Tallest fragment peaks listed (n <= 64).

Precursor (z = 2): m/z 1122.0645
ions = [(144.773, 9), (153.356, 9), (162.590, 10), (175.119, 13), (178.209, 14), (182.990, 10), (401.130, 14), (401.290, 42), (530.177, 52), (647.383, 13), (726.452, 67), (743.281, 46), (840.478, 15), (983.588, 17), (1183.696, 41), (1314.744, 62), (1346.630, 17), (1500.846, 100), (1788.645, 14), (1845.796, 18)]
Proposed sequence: [Acetyl]-ADDGENVSVMTVKEPLDLIR 90%
Modified residues: acetylation on the N-terminus
Molecular formula: C95H159N25O35S
Monoisotopic mass: 2242.1151 Da
Error: -0.3 ppm
Share of listed intensity explained: 78%
Bond coverage: 9 of 19
Observed mass: 2242.114 Da
Peak assignments: 175.119 (y1); 401.130 (b4); 401.290 (y3); 530.177 (b5); 726.452 (y6); 743.281 (b7); 983.588 (y8); 1183.696 (y10); 1314.744 (y11); 1500.846 (y13)

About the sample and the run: Organisms in this study: Spodoptera frugiperda and Trichoplusia ni. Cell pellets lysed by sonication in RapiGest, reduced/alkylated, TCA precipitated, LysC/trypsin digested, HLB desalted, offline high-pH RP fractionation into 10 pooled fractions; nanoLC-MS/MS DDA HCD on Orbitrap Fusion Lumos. Recorded for this sample: strain: High Five; material: cells; extract: tryptic peptides, high pH reversed-phase prefractionated; method: MaxQuant Andromeda peak list, HCD FTMS. The peptides come from proteins digested with trypsin. Multiply charged fragments may be listed at their singly charged m/z, since the data were charge-deconvoluted.